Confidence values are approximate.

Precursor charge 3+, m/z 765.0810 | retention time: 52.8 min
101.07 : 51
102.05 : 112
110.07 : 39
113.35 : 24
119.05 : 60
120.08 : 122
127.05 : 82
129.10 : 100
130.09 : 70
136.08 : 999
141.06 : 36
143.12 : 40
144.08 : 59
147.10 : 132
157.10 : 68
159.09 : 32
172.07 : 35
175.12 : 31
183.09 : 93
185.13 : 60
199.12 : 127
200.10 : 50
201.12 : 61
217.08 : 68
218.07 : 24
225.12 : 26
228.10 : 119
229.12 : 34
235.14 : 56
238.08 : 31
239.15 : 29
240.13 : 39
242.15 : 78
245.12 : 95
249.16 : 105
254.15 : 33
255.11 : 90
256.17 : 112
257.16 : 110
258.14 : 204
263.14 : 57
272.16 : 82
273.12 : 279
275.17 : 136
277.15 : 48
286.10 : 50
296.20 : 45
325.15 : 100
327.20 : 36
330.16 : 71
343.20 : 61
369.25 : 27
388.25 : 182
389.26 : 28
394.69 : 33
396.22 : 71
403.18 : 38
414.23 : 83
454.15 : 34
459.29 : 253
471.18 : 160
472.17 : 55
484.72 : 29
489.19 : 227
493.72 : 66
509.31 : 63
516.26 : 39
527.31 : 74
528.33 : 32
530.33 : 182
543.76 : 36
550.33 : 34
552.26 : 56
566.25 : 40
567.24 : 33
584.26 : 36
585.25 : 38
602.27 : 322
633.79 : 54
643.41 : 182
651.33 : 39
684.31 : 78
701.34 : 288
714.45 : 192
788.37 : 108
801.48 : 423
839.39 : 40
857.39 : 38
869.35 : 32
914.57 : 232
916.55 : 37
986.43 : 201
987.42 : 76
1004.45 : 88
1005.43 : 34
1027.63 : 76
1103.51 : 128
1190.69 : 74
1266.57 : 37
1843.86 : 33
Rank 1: [Carbamidomethyl]-NTSELVSSEVYLLSALAALQK, 80%
Precursor neutral mass: 2292.221 Da
Fragment matches: 101.07 is imm. Q, 102.05 is imm. E, 129.10 is y1-H2O, 130.09 is y1-NH3, 136.08 is imm. Y, 144.08 is a1, 172.07 is b1, 185.13 is internal AL, 201.12 is internal LS, 217.08 is internal SE, 229.12 is internal EV, 235.14 is internal VY-CO, 242.15 is internal LQ, 245.12 is a2, 249.16 is internal YL-CO, 254.15 is internal LSA-H2O, 255.11 is b2-H2O, 256.17 is internal ALA, 257.16 is y2-H2O, 258.14 is y2-NH3, 263.14 is internal VY, 272.16 is internal LSA, 273.12 is b2, 275.17 is y2, 277.15 is internal YL, 327.20 is internal ALAA, 330.16 is internal SEL, 343.20 is internal SALA, 369.25 is internal LAAL, 459.29 is y4, 471.18 is b4-H2O, 472.17 is b4-NH3, 489.19 is b4, 530.33 is y5, 584.26 is b5-H2O, 585.25 is b5-NH3, 602.27 is b5, 643.41 is y6, 684.31 is b6-NH3, 701.34 is b6, 714.45 is y7, 788.37 is b7, 801.48 is y8, 857.39 is b8-H2O, 914.57 is y9, 986.43 is b9-H2O, 987.42 is b9-NH3, 1004.45 is b9, 1103.51 is b10, 1266.57 is b11

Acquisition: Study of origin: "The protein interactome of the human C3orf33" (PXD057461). This sample is of Homo sapiens origin. Conditions of this sample: strain: U2OS; material: cells; genotype: stable expression of 3xFlag-tagged C3orf33; treatment: anti-Flag affinity purification; medium: DMEM high glucose with 10% FBS; extract: anti-Flag bead eluate (3xFlag peptide competition). The digest was prepared with trypsin. The data come from Q Exactive.